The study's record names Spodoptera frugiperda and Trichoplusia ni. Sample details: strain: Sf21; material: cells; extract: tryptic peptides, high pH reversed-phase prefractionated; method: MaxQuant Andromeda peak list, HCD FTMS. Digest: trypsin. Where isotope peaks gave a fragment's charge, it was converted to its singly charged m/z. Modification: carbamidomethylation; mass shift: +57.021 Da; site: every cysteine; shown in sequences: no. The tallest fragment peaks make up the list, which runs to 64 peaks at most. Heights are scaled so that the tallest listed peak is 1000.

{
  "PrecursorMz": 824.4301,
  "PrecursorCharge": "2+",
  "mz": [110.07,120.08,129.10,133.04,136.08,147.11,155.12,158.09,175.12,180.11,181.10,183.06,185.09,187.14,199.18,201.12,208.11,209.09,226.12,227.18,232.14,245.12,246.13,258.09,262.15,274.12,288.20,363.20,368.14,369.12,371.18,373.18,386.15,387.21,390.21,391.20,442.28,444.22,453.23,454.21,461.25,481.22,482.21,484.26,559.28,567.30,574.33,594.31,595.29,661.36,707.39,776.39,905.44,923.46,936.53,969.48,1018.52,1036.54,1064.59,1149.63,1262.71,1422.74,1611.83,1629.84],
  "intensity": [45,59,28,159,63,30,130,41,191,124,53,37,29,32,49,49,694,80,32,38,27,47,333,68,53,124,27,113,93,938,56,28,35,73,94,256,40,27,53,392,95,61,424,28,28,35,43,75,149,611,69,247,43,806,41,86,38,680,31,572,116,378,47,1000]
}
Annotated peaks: y1 at 175.12 | y2 at 262.15 | y4 at 390.21 | y5 at 461.25 | y6 at 574.33 | y7 at 661.36 | y8 at 776.39 | y9 at 923.46 | y10 at 1036.54 | y11 at 1149.63 | y12 at 1262.71 | y13 at 1422.74 | b2 at 226.12 | b3 at 386.15 | y1-NH3 at 158.09 | y2-NH3 at 245.12 | y4-NH3 at 373.18 | y5-NH3 at 444.22 | y9-H2O at 905.44 | y9-H2O 2+ at 453.23 | b2-H2O at 208.11 | b2-NH3 at 209.09 | b3-H2O at 368.14 | b3-NH3 at 369.12 | b4-H2O at 481.22 | b4-NH3 at 482.21 | b5-H2O at 594.31 | b5-NH3 at 595.29 | b6-H2O at 707.39 | b8-H2O at 969.48 | internal IL-CO at 199.18 | internal SL at 201.12 | internal IL at 227.18 | internal CI-CO at 246.13 | internal PC at 258.09 | internal CI at 274.12 | internal PCI at 371.18 | internal CIL at 387.21 | internal PCIL at 484.26 | imm(F) at 120.08 | imm(C(cam)) at 133.04
Match: QPCILIFDSLAGASR
Match probability: 99%
Intensity explained: 75% | Backbone bonds with an ion: 12 of 14 | Measured neutral mass: 1646.846 Da | Residues whose order the peaks leave open: Q1-P2, G12-A13